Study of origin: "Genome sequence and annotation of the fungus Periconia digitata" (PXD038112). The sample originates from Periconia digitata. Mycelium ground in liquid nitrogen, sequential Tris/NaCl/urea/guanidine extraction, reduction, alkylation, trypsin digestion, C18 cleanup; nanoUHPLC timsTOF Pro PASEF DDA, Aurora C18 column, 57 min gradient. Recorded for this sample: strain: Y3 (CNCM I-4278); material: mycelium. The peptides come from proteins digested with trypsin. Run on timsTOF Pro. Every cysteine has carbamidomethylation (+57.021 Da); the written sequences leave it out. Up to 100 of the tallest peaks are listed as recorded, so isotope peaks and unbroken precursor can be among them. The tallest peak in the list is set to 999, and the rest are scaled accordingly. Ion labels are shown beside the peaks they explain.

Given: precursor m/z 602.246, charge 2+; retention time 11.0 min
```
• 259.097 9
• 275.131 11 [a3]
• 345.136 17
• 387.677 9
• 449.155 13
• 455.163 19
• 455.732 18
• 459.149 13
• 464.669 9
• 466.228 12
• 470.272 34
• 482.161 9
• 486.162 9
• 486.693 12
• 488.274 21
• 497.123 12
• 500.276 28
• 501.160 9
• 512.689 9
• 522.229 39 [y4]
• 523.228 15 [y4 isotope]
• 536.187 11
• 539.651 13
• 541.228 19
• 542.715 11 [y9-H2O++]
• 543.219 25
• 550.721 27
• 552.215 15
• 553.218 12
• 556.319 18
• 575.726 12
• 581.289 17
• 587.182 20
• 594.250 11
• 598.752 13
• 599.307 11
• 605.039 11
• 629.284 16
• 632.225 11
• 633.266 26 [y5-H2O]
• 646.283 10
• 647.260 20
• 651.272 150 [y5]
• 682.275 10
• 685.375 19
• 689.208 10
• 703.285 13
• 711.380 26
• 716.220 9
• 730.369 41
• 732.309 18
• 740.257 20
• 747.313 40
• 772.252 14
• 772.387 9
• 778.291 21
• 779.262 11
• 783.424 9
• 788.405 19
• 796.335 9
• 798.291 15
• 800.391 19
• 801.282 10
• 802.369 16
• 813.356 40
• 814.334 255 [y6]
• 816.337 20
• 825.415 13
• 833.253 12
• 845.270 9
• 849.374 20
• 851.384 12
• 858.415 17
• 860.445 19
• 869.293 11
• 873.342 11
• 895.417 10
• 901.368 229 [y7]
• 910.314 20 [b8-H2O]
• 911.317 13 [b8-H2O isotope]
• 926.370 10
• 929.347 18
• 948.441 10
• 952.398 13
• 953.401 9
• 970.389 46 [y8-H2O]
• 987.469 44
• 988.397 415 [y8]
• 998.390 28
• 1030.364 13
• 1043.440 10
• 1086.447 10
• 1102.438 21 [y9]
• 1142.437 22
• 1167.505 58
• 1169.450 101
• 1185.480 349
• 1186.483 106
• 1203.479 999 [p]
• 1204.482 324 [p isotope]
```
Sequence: TNSSYEDMTR - almost certain, 99%
Calculated monoisotopic mass: 1202.4874 Da | Explained intensity: 57% | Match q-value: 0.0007 | Organism: Periconia digitata | Neutral mass: 1202.477 Da